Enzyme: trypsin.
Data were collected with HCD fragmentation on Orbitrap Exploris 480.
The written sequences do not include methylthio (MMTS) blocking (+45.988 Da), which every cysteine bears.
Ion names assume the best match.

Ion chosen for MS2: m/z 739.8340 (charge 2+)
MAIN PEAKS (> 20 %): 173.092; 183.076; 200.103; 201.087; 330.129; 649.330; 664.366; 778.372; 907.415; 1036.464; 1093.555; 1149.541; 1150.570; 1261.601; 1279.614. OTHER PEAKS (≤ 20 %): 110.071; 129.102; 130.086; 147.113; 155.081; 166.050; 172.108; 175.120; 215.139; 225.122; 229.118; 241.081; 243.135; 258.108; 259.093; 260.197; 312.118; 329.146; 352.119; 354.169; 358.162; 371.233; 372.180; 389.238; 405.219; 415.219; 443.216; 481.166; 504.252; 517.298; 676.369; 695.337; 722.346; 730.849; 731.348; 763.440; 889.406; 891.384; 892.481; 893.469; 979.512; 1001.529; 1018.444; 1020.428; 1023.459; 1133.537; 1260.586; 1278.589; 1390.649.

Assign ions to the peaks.
- y1 +R, 175.120
- y5, 649.330
- y6 +E, 778.372
- y7 +E, 907.415
- y8 +E, 1036.464
- y9 +L, 1149.541
- y10 +E, 1278.589
- b2 +AE, 201.087
- b3 +E, 330.129
- b4 +L, 443.216
- y7-H2O, 889.406
- y8-H2O, 1018.444
- y10-H2O, 1260.586
- b2-H2O, 183.076
- b3-H2O, 312.118
- a2, 173.092
- a4, 415.219
- EL-CO internal, 215.139
- EL-H2O internal, 225.122
- EE-H2O internal, 241.081
- EL internal, 243.135
- EE internal, 259.093

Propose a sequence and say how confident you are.
AEELEEEPFTER - 0.99

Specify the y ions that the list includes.
y1, y5, y6, y7, y8, y9 and y10.

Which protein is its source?
Thyroid hormone receptor-associated protein 3 (Thrap3, Q5M7V8), residues 482 to 493; number of other genes with the same peptide: 1.